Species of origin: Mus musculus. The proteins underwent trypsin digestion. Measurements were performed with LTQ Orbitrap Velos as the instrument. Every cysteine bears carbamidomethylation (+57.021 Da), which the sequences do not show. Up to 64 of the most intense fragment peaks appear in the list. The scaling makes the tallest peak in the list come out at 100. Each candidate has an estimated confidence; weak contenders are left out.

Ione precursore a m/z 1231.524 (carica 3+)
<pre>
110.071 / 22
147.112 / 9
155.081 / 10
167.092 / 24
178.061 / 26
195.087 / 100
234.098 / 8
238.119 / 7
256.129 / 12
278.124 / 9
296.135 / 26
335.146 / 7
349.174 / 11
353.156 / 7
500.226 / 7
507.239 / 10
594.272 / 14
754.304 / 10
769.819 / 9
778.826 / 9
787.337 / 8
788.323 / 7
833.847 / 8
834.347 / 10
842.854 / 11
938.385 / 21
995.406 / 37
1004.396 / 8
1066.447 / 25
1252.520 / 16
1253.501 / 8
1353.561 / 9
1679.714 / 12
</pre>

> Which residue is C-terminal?
Lysine (K).

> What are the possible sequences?
GHTGFSSNSEHGTEAGQISEPGTATGEAGPSCSSASDK
Probability: 0.99

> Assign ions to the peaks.
110.07 is immonium H; 147.11 is y(1); 155.08 is internal PG; 167.09 is a(2); 195.09 is b(2); 238.12 is internal PGT-H2O; 256.13 is internal PGT; 278.12 is b(3)-H2O; 296.14 is b(3); 335.15 is b(4)-H2O; 349.17 is y(3); 353.16 is b(4); 500.23 is b(5); 507.24 is y(5); 594.27 is y(6); 754.30 is y(7); 769.82 is b(16)-H2O^2+; 778.83 is b(16)^2+; 788.32 is b(8); 833.85 is b(17)-H2O^2+; 834.35 is b(17)-NH3^2+; 842.85 is b(17)^2+; 938.39 is y(9); 995.41 is y(10); 1004.40 is b(10); 1066.45 is y(11); 1252.52 is y(13); 1353.56 is y(14); 1679.71 is y(18)

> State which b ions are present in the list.
b2, b3, b4, b5, b8, b10, b16 and b17.

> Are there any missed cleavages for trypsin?
None present.

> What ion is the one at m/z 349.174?
m/z 349.174 = y(3); the last 3 residues (SDK), charge 1+.

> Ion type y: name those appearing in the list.
y1, y3, y5, y6, y7, y9, y10, y11, y13, y14 and y18.